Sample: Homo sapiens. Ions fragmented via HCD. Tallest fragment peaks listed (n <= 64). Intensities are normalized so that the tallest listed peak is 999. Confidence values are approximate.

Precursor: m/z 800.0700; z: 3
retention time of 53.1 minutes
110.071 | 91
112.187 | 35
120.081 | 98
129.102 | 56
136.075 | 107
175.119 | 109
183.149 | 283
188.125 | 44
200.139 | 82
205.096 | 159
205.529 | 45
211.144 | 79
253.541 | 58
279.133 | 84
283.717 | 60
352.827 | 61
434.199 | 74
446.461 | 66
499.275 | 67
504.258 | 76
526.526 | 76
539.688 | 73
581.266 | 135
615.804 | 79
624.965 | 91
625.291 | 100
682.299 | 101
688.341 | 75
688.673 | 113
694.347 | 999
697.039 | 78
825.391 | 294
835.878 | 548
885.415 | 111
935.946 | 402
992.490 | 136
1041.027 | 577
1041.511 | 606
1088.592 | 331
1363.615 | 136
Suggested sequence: FGLPITVAHVDGQTHMLFGSDR
Posterior probability: 99%
Not ruled out: none in contention
Modifications: none | Elemental formula: C107H164N30O31S | Calculated mass: 2397.1899 Da | Intensity explained: 64% | Bonds covered: 12 of 21 | Source protein: Glutathione S-transferase kappa 1 (GSTK1, Q9Y2Q3) | Observed mass: 2397.188 Da | Residues the ladder does not order: F1-G2, A8-V10, D11-H15, G19-D21
Marked peaks:
mz,ion
110.071,Imm-H
120.081,Imm-F
175.119,y1
183.149,LP-CO internal
205.096,b2
211.144,LP internal
434.199,y4
581.266,y5
682.299,y12 2+
694.347,y6
825.391,y7
835.878,y15 2+
885.415,y16 2+
935.946,y17 2+
992.490,y18 2+
1041.027,y19 2+
1363.615,y12